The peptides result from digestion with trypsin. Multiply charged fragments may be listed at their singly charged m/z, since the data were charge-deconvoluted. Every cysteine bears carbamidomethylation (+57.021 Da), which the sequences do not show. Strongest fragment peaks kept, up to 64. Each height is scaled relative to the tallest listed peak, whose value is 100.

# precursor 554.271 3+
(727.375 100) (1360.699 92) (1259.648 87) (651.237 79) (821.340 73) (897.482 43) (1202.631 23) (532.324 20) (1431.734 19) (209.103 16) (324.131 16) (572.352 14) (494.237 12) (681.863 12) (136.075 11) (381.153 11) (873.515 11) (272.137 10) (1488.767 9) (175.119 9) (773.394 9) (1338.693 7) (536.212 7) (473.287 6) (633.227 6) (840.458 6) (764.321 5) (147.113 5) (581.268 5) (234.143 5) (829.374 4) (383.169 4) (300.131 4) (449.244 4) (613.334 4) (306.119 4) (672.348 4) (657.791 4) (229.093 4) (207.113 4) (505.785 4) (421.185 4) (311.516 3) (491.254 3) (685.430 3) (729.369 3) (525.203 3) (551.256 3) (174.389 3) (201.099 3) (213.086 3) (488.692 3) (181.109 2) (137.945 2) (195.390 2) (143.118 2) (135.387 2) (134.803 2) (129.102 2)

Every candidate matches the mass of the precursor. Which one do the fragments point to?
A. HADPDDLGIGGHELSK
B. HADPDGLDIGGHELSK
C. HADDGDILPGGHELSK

A: HADPDDLGIGGHELSK. Count of matched b and y ions: 16 for A, 11 for B and 7 for C.

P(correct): 99%
Identified fragments: 147.113 y1 | 234.143 y2 | 613.334 y5 | 727.375 y7 | 840.458 y8 | 897.482 y9 | 449.244 y9^2 | 505.785 y10^2 | 209.103 b2 | 324.131 b3 | 421.185 b4 | 536.212 b5 | 651.237 b6 | 764.321 b7 | 821.340 b8 | 657.791 b13^2 | 129.102 y1-H2O | 306.119 b3-H2O | 633.227 b6-H2O | 181.109 a2 | 213.086 internal DP | 381.153 internal GGHE